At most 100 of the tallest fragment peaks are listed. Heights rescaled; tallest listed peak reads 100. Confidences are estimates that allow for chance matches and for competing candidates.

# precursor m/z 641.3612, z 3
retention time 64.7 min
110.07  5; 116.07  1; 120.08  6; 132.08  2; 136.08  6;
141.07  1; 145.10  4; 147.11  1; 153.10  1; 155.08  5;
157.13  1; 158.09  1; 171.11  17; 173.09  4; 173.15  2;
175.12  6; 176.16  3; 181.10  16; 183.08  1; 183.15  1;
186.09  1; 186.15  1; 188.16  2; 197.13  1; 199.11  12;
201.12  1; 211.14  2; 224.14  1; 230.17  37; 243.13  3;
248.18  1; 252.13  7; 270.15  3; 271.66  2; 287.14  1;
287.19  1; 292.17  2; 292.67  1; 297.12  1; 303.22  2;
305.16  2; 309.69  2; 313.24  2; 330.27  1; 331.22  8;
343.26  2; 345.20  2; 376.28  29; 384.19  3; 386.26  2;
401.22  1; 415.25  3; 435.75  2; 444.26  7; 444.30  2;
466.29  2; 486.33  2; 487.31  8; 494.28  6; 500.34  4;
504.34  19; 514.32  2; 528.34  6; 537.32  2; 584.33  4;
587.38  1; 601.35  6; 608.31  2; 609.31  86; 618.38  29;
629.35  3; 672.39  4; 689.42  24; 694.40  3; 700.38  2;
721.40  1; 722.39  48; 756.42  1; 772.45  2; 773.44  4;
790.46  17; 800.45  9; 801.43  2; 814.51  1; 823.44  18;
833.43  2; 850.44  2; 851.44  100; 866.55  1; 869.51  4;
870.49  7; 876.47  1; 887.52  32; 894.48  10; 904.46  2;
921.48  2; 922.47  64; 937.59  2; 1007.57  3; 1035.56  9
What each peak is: 376.28 is y1; 504.34 is y2; 618.38 is y3; 309.69 is y3++; 689.42 is y4; 790.46 is y5; 887.52 is y6; 444.26 is y6++; 331.22 is b1; 494.28 is b2; 609.31 is b3; 722.39 is b4; 851.44 is b5; 922.47 is b6; 1035.56 is b7; 486.33 is y2-H2O; 487.31 is y2-NH3; 601.35 is y3-NH3; 672.39 is y4-NH3; 772.45 is y5-H2O; 773.44 is y5-NH3; 869.51 is y6-H2O; 870.49 is y6-NH3; 435.75 is y6-NH3++; 833.43 is b5-H2O; 904.46 is b6-H2O; 303.22 is a1; 466.29 is a2; 694.40 is a4; 823.44 is a5; 894.48 is a6; 1007.57 is a7; 145.10 is internal TA-CO; 155.08 is internal TA-H2O; 158.09 is internal AN-CO; 171.11 is internal PT-CO; 173.09 is internal TA; 181.10 is internal PT-H2O; 183.15 is internal LP-CO; 186.09 is internal AN; 199.11 is internal PT; 211.14 is internal LP; 243.13 is internal LE; 252.13 is internal PTA-H2O; 270.15 is internal PTA; 287.14 is internal TAN; 384.19 is internal PTAN; 136.08 is imm Y; 230.17 is tag ion
Matches:
1) (tmt)-TYDLEALPTANQK(tmt), 0.99
Chemical formula: C80[13C]8H142N18[15N]2O27; Monoisotopic mass: 1921.0562 Da; Intensity explained: 86%; Bonds covered: 12 of 12; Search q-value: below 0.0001; Protein: Acetyl-CoA carboxylase, isoform A (Acc, A1Z784); Position in protein: 1518-1530; Protein's organism: Drosophila melanogaster

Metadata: Sample origin: Drosophila melanogaster. Sample conditions: extract: iPOND streptavidin pull-down of EdU-labelled nascent chromatin; multiplexed conditions: EdU pulse and thymidine chase replicates. Proteins were digested with trypsin. Fragmentation type: HCD.